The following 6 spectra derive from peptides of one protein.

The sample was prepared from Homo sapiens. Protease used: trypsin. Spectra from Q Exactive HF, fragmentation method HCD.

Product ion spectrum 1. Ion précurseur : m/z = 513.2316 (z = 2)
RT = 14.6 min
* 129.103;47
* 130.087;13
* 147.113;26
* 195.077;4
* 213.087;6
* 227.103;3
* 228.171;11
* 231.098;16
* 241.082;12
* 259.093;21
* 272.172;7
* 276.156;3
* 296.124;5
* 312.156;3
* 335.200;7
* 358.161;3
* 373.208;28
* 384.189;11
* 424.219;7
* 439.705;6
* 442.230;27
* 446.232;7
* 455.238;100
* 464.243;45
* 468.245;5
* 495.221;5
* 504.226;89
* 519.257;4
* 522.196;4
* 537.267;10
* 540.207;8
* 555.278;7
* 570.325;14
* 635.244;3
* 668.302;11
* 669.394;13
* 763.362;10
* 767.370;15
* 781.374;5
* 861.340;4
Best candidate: EEVKS[Phospho]PEK (firm)
Matched peaks:
129.103: y1-H2O+
130.087: y1-NH3+
147.113: y1+
227.103: internal-PE
228.171: internal-VK
231.098: a2+
241.082: b2-H2O+
259.093: b2+
276.156: y2+
335.200: y6-H3PO4++
358.161: b3+
373.208: y3+
384.189: y6++
439.705: y7-H2O++
442.230: y4-H3PO4+
464.243: prec-H3PO4++
468.245: b4-H2O+
504.226: prec-H2O++
522.196: y4-H2O+
540.207: y4+
555.278: b5-H3PO4+
570.325: y5-H3PO4+
635.244: b5-H2O+
668.302: y5+
669.394: y6-H3PO4+
767.370: y6+
781.374: b7-H3PO4+
861.340: b7-H2O+

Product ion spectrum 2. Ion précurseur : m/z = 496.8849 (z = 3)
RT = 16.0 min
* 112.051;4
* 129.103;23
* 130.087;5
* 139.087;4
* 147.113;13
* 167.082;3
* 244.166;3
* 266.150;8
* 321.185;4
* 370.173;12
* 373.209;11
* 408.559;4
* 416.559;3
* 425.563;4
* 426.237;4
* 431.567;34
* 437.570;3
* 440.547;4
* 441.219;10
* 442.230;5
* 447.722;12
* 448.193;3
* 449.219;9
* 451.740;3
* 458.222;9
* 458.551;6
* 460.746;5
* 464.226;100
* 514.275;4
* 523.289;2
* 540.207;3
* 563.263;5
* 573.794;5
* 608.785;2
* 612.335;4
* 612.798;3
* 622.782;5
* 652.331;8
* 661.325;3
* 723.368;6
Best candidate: S[Phospho]PVKEEAKS[Phospho]PEK (firm)
Matched peaks:
129.103: y1-H2O+
130.087: y1-NH3+
147.113: y1+
167.082: b2-H3PO4+
266.150: b3-H3PO4+
321.185: y6-H3PO4++
370.173: y6++
373.209: y3+
426.237: b8-H3PO4++
441.219: y11+++
442.230: y4-H3PO4+
458.222: internal-KEEA
464.226: prec-H3PO4+++
514.275: y9-H3PO4++
523.289: b5-H3PO4+
540.207: y4+
563.263: y9++
612.335: y11-H3PO4++
612.798: y10++
622.782: b11-H3PO4++
652.331: b6-H3PO4+
661.325: y11++
723.368: b7-H3PO4+

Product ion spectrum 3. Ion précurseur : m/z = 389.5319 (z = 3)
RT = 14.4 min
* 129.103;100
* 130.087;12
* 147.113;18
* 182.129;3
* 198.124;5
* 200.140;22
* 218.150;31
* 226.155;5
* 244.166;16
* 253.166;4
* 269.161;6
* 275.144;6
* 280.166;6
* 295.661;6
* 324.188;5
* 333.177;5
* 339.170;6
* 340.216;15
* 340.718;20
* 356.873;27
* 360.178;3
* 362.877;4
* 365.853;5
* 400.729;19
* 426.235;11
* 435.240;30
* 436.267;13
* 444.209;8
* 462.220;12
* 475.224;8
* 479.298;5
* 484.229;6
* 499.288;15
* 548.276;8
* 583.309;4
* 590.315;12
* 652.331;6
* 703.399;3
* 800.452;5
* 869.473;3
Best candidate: AKS[Phospho]PLKEDAK (firm)
Matched peaks:
129.103: y1-H2O+
130.087: y1-NH3+
147.113: y1+
182.129: b2-H2O+
200.140: b2+
218.150: y2+
269.161: b3-H3PO4+
295.661: y5++
333.177: y3+
356.873: prec-H3PO4+++
365.853: y9+++
400.729: y7++
426.235: b8-H3PO4++
435.240: y8-H3PO4++
444.209: y4-H2O+
462.220: y4+
475.224: b8++
479.298: b5-H3PO4+
484.229: y8++
499.288: y9-H3PO4++
548.276: y9++
583.309: internal-PLKED
590.315: y5+
703.399: y6+
800.452: y7+
869.473: y8-H3PO4+

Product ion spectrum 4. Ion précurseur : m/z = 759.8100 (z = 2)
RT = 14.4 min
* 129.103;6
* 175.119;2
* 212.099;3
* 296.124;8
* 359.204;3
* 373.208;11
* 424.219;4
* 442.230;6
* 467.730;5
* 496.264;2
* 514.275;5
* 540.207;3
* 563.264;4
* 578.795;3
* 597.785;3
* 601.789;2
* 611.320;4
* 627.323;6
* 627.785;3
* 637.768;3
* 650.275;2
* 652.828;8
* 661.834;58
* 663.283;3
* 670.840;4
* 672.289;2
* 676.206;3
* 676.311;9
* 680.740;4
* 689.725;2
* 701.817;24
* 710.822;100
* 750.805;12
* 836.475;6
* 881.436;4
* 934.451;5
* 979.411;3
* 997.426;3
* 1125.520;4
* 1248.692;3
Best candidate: S[Phospho]PEKEEAKS[Phospho]PEK (firm)
Matched peaks:
129.103: y1-H2O+
296.124: b3-H3PO4+
373.208: y3+
424.219: b4-H3PO4+
442.230: y4-H3PO4+
514.275: y9-H3PO4++
540.207: y4+
563.264: y9++
578.795: y10-H3PO4++
627.323: y11-H3PO4++
627.785: y10++
637.768: b11-H3PO4++
676.311: y11++
710.822: prec-H3PO4++
750.805: prec-H2O++
881.436: b8-H3PO4+
979.411: b8+
997.426: y8+
1125.520: y9+

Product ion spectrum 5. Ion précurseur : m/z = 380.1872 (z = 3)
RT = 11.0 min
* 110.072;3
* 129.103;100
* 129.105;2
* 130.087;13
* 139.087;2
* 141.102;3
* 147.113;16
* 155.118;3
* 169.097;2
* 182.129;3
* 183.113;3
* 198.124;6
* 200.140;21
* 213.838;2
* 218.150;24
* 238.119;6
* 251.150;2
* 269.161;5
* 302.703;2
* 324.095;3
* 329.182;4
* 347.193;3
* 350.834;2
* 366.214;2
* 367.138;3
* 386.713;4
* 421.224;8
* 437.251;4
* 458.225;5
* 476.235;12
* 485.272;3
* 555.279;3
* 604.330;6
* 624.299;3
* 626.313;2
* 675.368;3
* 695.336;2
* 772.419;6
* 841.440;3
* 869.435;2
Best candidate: AKS[Phospho]PAKEEAK (firm)
Matched peaks:
129.103: y1-H2O+
130.087: y1-NH3+
141.102: internal-PA-CO
147.113: y1+
169.097: internal-PA
182.129: b2-H2O+
183.113: b2-NH3+
200.140: b2+
218.150: y2+
269.161: b3-H3PO4+
329.182: y3-H2O+
347.193: y3+
366.214: b4-H3PO4+
367.138: b3+
386.713: y7++
421.224: y8-H3PO4++
437.251: b5-H3PO4+
458.225: y4-H2O+
476.235: y4+
485.272: y9-H3PO4++
555.279: internal-PAKEE
604.330: y5+
626.313: internal-PAKEEA
675.368: y6+
772.419: y7+
841.440: y8-H3PO4+

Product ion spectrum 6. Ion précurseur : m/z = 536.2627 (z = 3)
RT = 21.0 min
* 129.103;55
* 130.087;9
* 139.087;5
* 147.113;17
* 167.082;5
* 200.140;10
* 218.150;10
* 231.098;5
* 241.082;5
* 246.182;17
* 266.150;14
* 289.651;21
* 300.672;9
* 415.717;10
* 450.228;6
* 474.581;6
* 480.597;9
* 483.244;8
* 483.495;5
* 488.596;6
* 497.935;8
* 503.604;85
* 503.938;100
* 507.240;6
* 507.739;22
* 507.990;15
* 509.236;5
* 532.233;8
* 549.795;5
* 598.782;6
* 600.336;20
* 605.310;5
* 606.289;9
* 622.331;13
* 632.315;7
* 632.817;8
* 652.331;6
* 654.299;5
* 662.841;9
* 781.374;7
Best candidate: S[Phospho]PVKEEEKPQEVK (firm)
Matched peaks:
129.103: y1-H2O+
130.087: y1-NH3+
147.113: y1+
167.082: b2-H3PO4+
246.182: y2+
266.150: b3-H3PO4+
300.672: y5++
480.597: y12+++
503.604: prec-H3PO4+++
503.938: prec-H3PO4+++ iso1
600.336: y5+
622.331: y10++
632.315: b11-H3PO4++
632.817: b11-H3PO4++ iso1
652.331: b6-H3PO4+
781.374: b7-H3PO4+

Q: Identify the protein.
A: Neurofilament heavy polypeptide (NEFH, P12036).

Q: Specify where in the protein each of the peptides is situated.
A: AKSPAKEEAK (550-559), SPEKEEAKSPEK (654-665), SPVKEEAKSPEK (696-707), EEVKSPEK (791-798), AKSPLKEDAK (799-808), SPVKEEEKPQEVK (822-834).

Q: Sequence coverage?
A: Coverage = 65/1020 residues = 6%.